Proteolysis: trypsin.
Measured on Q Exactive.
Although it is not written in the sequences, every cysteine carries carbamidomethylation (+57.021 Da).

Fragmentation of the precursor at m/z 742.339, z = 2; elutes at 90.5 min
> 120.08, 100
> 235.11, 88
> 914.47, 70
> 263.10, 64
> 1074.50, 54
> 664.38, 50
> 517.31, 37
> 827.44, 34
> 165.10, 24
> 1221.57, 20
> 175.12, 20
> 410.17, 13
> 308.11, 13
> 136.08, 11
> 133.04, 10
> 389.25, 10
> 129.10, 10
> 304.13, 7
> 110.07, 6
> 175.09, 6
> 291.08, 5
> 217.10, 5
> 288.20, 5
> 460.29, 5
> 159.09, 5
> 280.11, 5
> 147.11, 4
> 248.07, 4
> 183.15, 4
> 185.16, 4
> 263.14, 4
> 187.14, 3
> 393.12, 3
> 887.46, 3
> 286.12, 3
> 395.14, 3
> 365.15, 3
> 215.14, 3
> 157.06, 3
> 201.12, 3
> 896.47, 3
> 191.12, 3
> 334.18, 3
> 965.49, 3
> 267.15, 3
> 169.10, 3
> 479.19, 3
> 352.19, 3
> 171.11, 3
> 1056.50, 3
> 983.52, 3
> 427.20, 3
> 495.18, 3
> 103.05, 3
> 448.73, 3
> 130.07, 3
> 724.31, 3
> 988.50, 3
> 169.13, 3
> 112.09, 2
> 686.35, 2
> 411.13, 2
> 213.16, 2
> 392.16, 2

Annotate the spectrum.
y1 +R	175.12
y2 +L	288.20
y3 +T	389.25
y4 +A	460.29
y5 +G	517.31
y6 +F	664.38
y7 +Y	827.44
y8 +S	914.47
y9 +C	1074.50
y10 +F	1221.57
b2 +DF	263.10
b3 +F	410.17
y8-H2O	896.47
y8-H2O++	448.73
y9-H2O	1056.50
b3-H2O	392.16
a2	235.11
int. TL-CO	187.14
int. TL	215.14
int. CS	248.07
int. FC-CO	280.11
int. FC	308.11
int. CSY-H2O	393.12
int. FCS	395.14
int. CSY	411.13
immonium R-NH3	112.09
immonium F	120.08
immonium C(cam)	133.04
immonium Y	136.08

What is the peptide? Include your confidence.
DFFCSYFGATLR [99%]